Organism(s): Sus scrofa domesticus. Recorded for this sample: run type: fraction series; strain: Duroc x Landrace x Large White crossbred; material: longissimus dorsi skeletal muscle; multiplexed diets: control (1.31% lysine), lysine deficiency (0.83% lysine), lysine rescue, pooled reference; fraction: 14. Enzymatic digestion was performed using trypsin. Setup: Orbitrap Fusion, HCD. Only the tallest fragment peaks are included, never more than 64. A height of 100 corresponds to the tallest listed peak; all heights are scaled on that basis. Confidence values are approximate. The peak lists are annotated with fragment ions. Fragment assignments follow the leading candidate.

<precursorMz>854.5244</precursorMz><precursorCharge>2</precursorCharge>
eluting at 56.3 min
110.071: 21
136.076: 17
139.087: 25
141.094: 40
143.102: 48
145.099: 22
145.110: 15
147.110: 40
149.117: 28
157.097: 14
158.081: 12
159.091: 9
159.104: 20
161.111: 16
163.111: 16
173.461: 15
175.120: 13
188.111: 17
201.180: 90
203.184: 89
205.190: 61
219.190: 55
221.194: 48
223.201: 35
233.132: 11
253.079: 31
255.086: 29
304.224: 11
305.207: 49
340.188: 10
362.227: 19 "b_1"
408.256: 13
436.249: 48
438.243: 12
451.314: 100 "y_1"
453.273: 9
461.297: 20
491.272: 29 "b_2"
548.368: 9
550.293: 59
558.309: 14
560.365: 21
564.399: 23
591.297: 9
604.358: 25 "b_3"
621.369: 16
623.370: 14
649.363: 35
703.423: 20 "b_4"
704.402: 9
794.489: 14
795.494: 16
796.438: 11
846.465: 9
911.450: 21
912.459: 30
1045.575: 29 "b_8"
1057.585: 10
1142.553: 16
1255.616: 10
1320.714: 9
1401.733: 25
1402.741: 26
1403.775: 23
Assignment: (itraq8)-GELVGGLDIVK(itraq8) - 90%
PTMs: an iTRAQ 8-plex tag on the N-terminus and an iTRAQ 8-plex tag on K11
Elemental formula: C63[13C]14H134N18[15N]2O22
Monoisotopic mass: 1707.0392 Da
Backbone bonds with an ion: 6 of 10
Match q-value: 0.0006
Neutral mass: 1707.034 Da
Stretches of unproven order: G5-D8, I9-V10